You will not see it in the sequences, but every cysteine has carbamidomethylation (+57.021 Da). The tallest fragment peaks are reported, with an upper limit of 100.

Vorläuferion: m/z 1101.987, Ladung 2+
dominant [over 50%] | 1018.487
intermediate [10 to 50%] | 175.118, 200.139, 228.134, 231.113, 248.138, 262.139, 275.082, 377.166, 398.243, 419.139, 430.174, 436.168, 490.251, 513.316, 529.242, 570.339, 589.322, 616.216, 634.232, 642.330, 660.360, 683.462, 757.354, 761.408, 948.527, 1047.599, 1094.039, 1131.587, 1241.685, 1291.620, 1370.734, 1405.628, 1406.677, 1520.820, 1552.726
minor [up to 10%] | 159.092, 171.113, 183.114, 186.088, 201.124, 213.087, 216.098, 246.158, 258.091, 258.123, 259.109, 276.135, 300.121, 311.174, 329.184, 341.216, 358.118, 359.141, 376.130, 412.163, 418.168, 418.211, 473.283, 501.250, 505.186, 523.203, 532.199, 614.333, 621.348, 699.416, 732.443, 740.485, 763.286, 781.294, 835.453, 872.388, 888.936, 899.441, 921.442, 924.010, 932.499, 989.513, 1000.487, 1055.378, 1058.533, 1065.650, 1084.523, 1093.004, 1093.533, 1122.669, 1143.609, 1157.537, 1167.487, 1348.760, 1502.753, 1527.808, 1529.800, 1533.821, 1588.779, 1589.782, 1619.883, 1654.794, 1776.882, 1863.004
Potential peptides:
* QFCNTFNCLPCTAVIDDK: 99%
Modifications: only the fixed ones
Monoisotopic mass: 2201.9544 Da
Share of listed intensity explained: 50%
Backbone bonds with an ion: 14 of 17
Neutral mass: 2201.959 Da
Annotation: 171.11 [internal AV]; 216.10 [internal NT]; 248.14 [a2]; 258.09 [internal PC]; 258.12 [b2-H2O]; 259.11 [b2-NH3]; 262.14 [y2]; 275.08 [internal CN]; 276.14 [b2]; 358.12 [internal CNT-H2O]; 359.14 [internal PCT]; 376.13 [internal CNT]; 377.17 [y3]; 419.14 [b3-NH3]; 430.17 [internal PCTA]; 436.17 [b3]; 490.25 [y4]; 523.20 [internal FCNT]; 532.20 [b4-H2O]; 589.32 [y5]; 634.23 [b5-NH3]; 642.33 [internal PCTAVI]; 660.36 [y6]; 761.41 [y7]; 781.29 [b6-NH3]; 921.44 [y8]; 1000.49 [y9-H2O]; 1018.49 [y9]; 1055.38 [b8-NH3]; 1093.00 [precursor-H2O++]; 1131.59 [y10]; 1167.49 [b9-H2O]; 1291.62 [y11]; 1405.63 [y12]; 1552.73 [y13]

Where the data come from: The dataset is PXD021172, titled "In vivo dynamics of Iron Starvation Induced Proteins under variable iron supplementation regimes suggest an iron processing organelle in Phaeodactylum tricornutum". Sample organism: Phaeodactylum tricornutum. Sample details: material: cells. Proteolytic enzyme: trypsin. Spectra from Q Exactive Plus.